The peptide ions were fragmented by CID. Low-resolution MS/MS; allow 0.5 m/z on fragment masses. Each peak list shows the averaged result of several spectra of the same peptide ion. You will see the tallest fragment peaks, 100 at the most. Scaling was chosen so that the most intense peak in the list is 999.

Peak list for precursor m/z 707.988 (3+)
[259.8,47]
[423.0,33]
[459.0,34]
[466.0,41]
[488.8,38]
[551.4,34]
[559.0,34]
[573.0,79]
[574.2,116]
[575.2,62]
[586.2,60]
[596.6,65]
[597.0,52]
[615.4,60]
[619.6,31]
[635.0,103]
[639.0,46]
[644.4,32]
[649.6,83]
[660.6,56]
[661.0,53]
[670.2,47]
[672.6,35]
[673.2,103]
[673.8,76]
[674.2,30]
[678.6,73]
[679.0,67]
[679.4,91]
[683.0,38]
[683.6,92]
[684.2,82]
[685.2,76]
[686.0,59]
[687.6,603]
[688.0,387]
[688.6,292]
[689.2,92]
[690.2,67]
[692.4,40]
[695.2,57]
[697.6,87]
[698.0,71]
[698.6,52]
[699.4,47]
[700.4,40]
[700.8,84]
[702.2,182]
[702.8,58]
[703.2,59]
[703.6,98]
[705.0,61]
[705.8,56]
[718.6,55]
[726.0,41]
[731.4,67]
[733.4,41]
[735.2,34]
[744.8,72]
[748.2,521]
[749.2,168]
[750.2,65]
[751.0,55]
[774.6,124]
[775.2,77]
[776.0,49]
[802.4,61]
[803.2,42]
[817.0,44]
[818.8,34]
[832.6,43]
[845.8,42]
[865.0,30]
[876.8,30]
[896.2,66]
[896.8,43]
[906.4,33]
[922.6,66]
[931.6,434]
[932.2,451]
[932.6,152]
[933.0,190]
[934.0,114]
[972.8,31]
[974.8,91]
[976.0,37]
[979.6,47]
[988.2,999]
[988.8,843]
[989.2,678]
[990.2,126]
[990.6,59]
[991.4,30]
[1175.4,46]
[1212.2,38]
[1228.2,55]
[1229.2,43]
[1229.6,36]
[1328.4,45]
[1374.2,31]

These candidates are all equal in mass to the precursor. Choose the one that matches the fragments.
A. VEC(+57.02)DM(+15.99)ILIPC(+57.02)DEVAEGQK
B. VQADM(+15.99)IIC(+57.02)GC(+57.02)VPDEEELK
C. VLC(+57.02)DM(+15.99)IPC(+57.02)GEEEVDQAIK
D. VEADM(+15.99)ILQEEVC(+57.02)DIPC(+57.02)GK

Answer C: VLC(+57.02)DM(+15.99)IPC(+57.02)GEEEVDQAIK.

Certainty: firm
Marked peaks:
* 574.2 = y5
* 635.0 = b5
* 673.2 = y6
* 687.6 = y12²⁺
* 702.2 = precursor-H2O³⁺
* 748.2 = b6
* 749.2 = b6 iso1
* 774.6 = b13²⁺
* 802.4 = y7
* 932.2 = b16²⁺
* 988.2 = b17²⁺